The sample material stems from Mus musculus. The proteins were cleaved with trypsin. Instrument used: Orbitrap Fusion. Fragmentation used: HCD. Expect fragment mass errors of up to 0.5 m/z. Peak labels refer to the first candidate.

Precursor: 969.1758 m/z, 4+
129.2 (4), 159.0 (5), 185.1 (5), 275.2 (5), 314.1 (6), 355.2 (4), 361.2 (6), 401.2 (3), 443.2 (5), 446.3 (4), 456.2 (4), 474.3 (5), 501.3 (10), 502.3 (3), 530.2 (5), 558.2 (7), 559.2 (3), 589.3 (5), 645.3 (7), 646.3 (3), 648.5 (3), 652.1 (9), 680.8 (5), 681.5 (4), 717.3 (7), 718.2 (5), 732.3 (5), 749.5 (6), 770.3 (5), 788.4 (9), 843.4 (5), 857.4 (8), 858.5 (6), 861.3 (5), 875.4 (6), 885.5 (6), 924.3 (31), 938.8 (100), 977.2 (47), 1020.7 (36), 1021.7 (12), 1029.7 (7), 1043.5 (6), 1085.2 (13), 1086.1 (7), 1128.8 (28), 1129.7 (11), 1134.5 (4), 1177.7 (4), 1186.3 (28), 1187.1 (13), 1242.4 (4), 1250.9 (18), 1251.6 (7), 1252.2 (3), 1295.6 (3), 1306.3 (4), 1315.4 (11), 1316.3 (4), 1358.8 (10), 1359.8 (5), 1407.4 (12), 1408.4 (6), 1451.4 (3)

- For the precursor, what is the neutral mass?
  3872.674 Da, i.e. (m/z − 1.00728) × 4.

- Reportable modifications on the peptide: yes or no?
  Nope.

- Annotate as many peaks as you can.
  275.2 -> y2, 501.3 -> y4, 749.5 -> y6, 1295.6 -> y11, 648.5 -> y11++, 977.2 -> y17++, 1020.7 -> y18++, 1085.2 -> y19++, 1128.8 -> y20++, 1186.3 -> y21++, 1250.9 -> y22++, 1315.4 -> y23++, 1358.8 -> y24++, 1407.4 -> y25++, 938.8 -> y25+++, 159.0 -> b2, 361.2 -> b4, 474.3 -> b5, 589.3 -> b6, 717.3 -> b7, 788.4 -> b8, 875.4 -> b9, 732.3 -> y6-NH3, 456.2 -> b5-H2O, 770.3 -> b8-H2O, 857.4 -> b9-H2O, 1043.5 -> b11-H2O, 446.3 -> a5, 502.3 -> y4 M+1

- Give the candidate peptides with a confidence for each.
  ASSDLDQASVSPSEEDSESPSESEKTSDQDFTPEKK
Est. probability: 99%
Could also be: none